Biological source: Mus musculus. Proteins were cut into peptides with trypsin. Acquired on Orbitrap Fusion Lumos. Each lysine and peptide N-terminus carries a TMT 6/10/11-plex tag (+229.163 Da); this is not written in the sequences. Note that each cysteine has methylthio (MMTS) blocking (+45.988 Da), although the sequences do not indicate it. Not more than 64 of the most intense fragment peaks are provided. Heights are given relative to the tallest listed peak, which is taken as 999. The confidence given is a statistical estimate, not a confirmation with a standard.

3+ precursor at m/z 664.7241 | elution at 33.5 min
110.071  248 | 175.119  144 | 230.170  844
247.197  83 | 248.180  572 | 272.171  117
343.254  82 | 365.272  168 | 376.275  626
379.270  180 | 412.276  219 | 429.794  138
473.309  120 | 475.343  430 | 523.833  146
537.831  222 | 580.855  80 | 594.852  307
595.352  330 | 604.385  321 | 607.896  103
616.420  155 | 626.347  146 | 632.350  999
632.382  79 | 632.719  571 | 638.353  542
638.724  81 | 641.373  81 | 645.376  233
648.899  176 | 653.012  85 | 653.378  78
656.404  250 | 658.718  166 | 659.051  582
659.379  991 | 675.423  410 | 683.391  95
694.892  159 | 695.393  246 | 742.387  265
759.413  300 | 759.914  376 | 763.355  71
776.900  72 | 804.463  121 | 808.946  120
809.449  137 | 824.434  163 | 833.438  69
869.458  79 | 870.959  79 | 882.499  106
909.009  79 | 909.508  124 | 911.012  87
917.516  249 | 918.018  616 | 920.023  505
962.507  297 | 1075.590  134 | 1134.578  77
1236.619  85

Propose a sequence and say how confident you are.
{"KGITSENEAEVK": 0.99}

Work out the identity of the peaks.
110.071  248 none | 175.119  144 none | 230.170  844 tag ion
247.197  83 none | 248.180  572 none | 272.171  117 none
343.254  82 none | 365.272  168 none | 376.275  626 y1
379.270  180 b3(2+) | 412.276  219 none | 429.794  138 b4(2+)
473.309  120 b5(2+) | 475.343  430 y2 | 523.833  146 none
537.831  222 b6(2+) | 580.855  80 none | 594.852  307 b7(2+)
595.352  330 b7(2+) isotope | 604.385  321 y3 | 607.896  103 none
616.420  155 none | 626.347  146 none | 632.350  999 none
632.382  79 none | 632.719  571 none | 638.353  542 none
638.724  81 none | 641.373  81 none | 645.376  233 none
648.899  176 none | 653.012  85 none | 653.378  78 none
656.404  250 none | 658.718  166 precursor-H2O(3+) | 659.051  582 precursor-NH3(3+)
659.379  991 b8(2+) | 675.423  410 y4 | 683.391  95 none
694.892  159 b9(2+) | 695.393  246 b9(2+) isotope | 742.387  265 none
759.413  300 b10(2+) | 759.914  376 b10(2+) isotope | 763.355  71 none
776.900  72 none | 804.463  121 y5 | 808.946  120 b11(2+)
809.449  137 b11(2+) isotope | 824.434  163 none | 833.438  69 none
869.458  79 none | 870.959  79 none | 882.499  106 none
909.009  79 none | 909.508  124 none | 911.012  87 none
917.516  249 none | 918.018  616 none | 920.023  505 none
962.507  297 none | 1075.590  134 none | 1134.578  77 y8
1236.619  85 none

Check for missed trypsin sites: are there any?
Missed after K1; count 1.